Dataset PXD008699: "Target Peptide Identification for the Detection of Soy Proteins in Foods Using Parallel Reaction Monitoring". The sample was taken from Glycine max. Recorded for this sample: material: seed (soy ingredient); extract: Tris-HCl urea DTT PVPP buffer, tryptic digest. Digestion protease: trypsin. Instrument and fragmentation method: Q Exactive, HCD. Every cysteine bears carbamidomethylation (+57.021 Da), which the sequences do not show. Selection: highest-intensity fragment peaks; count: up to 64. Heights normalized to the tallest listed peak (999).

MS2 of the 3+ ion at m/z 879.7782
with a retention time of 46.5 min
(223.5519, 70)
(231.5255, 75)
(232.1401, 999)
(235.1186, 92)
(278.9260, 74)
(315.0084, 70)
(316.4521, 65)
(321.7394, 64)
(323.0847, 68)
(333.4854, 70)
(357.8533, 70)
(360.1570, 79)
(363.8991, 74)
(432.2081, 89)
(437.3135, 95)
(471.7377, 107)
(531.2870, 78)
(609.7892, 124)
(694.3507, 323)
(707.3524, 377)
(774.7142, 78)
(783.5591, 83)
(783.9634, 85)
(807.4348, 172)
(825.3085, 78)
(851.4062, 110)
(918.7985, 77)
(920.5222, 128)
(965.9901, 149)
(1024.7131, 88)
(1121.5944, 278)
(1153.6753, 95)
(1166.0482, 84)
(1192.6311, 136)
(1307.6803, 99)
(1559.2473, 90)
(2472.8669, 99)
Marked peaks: y2 +GR 232.1401, y5 +ALN[Deamidated] 531.2870, y6 +Y 694.3507, y7 +I 807.4348, y8 +I 920.5222, y10 +NS 1121.5944, y11 +A 1192.6311, y17^2 965.9901, b6 707.3524, b10^2 609.7892, int. PH 235.1186
Best hit: KNAM[Oxidation]FVPHYNLNANSIIYALN[Deamidated]GR
P(correct): 0.90
Mods: oxidation on M4 and deamidation on N21
Elemental formula: C118H181N33O34S
Share of listed intensity explained: 57%
Residues the ladder does not order: K1-V6, P7-N10, L11-N12, N14-S15, A19-N21, G22-R23